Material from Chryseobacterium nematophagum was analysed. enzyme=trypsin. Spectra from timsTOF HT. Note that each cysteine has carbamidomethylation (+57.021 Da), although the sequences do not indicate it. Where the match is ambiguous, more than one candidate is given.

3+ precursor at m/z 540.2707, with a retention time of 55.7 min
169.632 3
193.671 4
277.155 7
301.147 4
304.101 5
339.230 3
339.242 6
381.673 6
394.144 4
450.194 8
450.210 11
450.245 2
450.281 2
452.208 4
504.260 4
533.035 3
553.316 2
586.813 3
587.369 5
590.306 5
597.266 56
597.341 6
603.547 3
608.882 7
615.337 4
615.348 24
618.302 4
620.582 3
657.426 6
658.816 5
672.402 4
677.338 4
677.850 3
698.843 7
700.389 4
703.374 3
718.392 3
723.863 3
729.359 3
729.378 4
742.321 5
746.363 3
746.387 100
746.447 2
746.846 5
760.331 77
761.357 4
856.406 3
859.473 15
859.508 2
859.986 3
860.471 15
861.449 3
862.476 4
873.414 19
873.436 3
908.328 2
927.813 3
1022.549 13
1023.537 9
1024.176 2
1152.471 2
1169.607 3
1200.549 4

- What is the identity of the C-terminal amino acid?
  That is lysine (K).

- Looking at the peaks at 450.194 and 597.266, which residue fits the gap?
  Gap: 147.072 | Match: phenylalanine (F) | Residue mass: 147.068

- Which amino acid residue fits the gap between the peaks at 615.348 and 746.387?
  The two peaks differ by 131.039; this matches methionine (M), residue mass 131.040.

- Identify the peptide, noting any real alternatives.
  KPIEFMIYFMDGK
Match probability: 99%

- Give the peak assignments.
  450.194 y4, 597.266 y5, 760.331 y6, 873.414 y7, 339.242 b3, 615.348 b5, 746.387 b6, 859.473 b7, 1169.607 b9, 301.147 y3-H2O, 742.321 y6-H2O, 597.341 b5-H2O, 729.359 b6-NH3, 718.392 a6, 277.155 IY internal, 394.144 FMD internal, 860.471 b7 13C

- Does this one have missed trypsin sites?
  Missed cleavages: none.

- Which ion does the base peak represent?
  The ion observed at m/z 746.387 is b6. It represents the first 6 residues (KPIEFM), charge 1+.